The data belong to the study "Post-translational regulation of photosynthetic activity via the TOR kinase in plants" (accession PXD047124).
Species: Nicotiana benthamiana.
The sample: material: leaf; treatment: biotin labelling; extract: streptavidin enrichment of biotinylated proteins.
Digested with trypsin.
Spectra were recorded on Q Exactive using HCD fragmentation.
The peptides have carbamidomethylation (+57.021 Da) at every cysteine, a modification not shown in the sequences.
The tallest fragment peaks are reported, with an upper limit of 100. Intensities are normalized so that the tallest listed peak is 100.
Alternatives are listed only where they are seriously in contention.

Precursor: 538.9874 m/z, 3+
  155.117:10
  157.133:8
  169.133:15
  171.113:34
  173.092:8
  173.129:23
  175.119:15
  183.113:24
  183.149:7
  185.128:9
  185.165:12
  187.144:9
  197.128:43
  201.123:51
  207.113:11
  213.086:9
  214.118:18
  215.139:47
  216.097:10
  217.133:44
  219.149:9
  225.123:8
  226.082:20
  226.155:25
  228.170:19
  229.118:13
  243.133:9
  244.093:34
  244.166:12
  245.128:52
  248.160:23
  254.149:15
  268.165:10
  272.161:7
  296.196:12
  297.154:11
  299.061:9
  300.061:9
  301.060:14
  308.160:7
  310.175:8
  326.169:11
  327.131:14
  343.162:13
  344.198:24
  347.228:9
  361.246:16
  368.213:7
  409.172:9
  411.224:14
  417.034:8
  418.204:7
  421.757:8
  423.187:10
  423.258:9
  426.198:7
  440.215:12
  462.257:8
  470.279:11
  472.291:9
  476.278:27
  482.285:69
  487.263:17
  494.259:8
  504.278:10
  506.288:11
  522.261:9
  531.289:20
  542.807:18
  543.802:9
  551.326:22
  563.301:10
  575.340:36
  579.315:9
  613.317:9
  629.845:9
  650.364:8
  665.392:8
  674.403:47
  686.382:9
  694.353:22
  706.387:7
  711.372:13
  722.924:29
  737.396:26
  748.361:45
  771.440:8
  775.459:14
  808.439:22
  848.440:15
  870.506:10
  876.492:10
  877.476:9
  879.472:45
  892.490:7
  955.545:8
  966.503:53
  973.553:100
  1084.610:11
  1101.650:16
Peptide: VAPFVKPTTVIDVTK
How sure: firm
Also possible: none in contention
Modifications: none
Monoisotopic mass: 1613.9392 Da
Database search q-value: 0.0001
Source protein: Uncharacterized membrane protein At1g16860-like (LOC104232379, A0A1U7X2H6)
Position in protein: 326-340
Precursor neutral mass: 1613.940 Da
Order not fixed by the main ion series: V1-A2, F4-V5, T14-K15
Ions assigned: 171.113 b2; 248.160 y2; 268.165 b3; 344.198 int PFV; 347.228 y3; 462.257 y4; 472.291 int PFVK; 482.285 y13^3; 542.807 y10-NH3^2; 551.326 y10^2; 575.340 y5; 665.392 y12-H2O^2; 674.403 y6; 722.924 y13^2; 775.459 y7; 876.492 y8; 955.545 y9-H2O; 973.553 y9; 1084.610 y10-NH3; 1101.650 y10